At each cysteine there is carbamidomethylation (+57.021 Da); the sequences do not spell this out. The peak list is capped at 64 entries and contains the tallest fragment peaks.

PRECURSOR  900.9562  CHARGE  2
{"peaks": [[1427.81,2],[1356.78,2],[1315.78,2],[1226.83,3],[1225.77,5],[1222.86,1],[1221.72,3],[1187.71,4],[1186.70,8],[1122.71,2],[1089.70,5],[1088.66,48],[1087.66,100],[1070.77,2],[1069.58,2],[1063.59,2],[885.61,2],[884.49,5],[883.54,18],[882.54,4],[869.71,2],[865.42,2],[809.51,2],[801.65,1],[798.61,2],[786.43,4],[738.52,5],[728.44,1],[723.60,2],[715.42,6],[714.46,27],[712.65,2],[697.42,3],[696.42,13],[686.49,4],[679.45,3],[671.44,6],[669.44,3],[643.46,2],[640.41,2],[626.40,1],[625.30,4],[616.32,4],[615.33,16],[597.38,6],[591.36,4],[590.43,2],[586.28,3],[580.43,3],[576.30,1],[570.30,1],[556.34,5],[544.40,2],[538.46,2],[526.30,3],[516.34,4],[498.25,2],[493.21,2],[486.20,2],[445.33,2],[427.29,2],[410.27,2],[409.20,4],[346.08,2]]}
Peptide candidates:
1) VVASEEVPPDVVTMNSK, probability 0.90
Modified residues: none
Chemical formula: C77H129N19O28S
Error: +0.2 ppm
Share of listed intensity explained: 65%
Cleavages seen: 5 of 16
Peaks accounted for: 486.20 = b5, 580.43 = y5, 597.38 = b6-H2O, 615.33 = b6, 616.32 = b6 iso1, 679.45 = y6, 686.49 = a7, 696.42 = b7-H2O, 697.42 = b7-H2O iso1, 714.46 = b7, 715.42 = b7 iso1, 1087.66 = y10, 1088.66 = y10 iso1, 1186.70 = y11, 1187.71 = y11 iso1, 1221.72 = b12, 1222.86 = b12 iso1

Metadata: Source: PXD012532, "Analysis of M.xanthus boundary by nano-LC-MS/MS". The sample analysed here came from Myxococcus xanthus DK 1622. The peptides result from digestion with trypsin. Precursors were fragmented using CID; instrument: LTQ Orbitrap Velos. The fragment scans are low resolution (about ±0.5 m/z).